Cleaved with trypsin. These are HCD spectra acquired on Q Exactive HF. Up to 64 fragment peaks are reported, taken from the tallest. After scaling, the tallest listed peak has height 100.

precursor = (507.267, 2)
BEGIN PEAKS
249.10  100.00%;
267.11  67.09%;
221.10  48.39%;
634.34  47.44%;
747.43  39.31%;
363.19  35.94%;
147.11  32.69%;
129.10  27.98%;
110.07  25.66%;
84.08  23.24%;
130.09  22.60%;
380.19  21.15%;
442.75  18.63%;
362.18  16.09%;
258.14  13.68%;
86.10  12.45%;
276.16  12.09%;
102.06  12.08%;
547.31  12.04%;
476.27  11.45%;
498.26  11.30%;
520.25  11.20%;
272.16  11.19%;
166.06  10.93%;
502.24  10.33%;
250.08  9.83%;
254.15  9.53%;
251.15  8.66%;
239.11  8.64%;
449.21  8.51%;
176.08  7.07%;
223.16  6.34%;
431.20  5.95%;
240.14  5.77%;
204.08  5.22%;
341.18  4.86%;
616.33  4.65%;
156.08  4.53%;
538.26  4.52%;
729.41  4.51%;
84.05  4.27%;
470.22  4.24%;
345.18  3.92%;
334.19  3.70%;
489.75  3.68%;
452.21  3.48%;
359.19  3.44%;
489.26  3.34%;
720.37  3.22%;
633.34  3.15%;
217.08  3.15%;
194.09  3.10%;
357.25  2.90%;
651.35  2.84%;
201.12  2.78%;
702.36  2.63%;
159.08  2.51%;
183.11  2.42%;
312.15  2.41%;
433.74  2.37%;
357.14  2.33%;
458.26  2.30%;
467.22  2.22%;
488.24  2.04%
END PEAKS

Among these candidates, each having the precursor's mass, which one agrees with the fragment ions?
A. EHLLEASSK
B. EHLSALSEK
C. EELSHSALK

B: EHLSALSEK. Matches (b and y ions) = 6 for A, 13 for B and 2 for C.

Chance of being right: 0.99
Matched peaks: 249.10 = b2-H2O, 267.11 = b2, 634.34 = y6, 747.43 = y7, 363.19 = y3, 147.11 = y1, 129.10 = y1-H2O, 110.07 = H immonium, 84.08 = K-NH3 immonium, 130.09 = y1-NH3, 380.19 = b3, 442.75 = y8²⁺, 362.18 = b3-H2O, 258.14 = y2-H2O, 86.10 = L/I immonium, 276.16 = y2, 102.06 = a1, 547.31 = y5, 476.27 = y4, 498.26 = parent-H2O²⁺, 520.25 = b5-H2O, 272.16 = LSA internal, 254.15 = LSA-H2O internal, 251.15 = HL internal, 239.11 = a2, 449.21 = b4-H2O, 223.16 = HL-CO internal, 616.33 = y6-H2O, 538.26 = b5, 729.41 = y7-H2O, 84.05 = E-H2O immonium, 345.18 = y3-H2O, 359.19 = SALS internal, 720.37 = b7-H2O, 633.34 = b6-H2O, 217.08 = SE internal, 651.35 = b6, 201.12 = LS internal, 159.08 = SA internal, 183.11 = LS-H2O internal, 433.74 = y8-H2O²⁺, 458.26 = y4-H2O, 467.22 = b4